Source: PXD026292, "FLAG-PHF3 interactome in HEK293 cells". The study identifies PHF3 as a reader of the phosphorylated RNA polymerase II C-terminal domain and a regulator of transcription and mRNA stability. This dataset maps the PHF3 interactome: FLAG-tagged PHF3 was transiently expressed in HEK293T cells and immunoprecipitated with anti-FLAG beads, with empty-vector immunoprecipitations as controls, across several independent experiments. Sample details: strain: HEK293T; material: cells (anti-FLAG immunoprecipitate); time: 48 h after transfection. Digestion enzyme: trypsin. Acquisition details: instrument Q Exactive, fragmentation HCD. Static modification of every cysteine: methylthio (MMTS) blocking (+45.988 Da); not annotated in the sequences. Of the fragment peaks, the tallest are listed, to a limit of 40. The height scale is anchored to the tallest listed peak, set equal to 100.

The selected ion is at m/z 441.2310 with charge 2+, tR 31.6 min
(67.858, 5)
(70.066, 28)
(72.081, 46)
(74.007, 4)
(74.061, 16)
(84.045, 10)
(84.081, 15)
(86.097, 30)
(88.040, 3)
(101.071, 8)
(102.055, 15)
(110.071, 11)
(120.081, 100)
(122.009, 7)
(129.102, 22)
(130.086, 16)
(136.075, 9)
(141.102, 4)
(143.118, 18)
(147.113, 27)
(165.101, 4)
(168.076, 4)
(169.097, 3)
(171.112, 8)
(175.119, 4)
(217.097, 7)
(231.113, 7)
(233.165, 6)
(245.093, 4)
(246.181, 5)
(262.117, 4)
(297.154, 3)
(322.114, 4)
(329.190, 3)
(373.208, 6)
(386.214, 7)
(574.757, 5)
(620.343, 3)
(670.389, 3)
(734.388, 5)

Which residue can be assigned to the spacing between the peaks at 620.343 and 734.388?
The peaks are 114.045 apart, matching asparagine (N) with residue mass 114.043.

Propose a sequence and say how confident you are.
FNQM(+15.99)VVK
Confidence in the match: 99%

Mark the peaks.
imm(F) 120.081, imm(V) 72.081, y1 147.113, y1-H2O 129.102, y1-NH3 130.086, imm(K-NH3) 84.081, imm(Q-NH3) 84.045, imm(Q) 101.071, y6 734.388, y2 246.181, b2 262.117, b2-NH3 245.093, y5 620.343, y6-CH4SO 670.389

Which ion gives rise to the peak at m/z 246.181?
The peak at m/z 246.181 comes from y2, that is, the last 2 residues (VK), charge 1+.

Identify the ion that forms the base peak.
The peak at m/z 120.081 is assigned to imm(F), which represents the immonium ion of phenylalanine.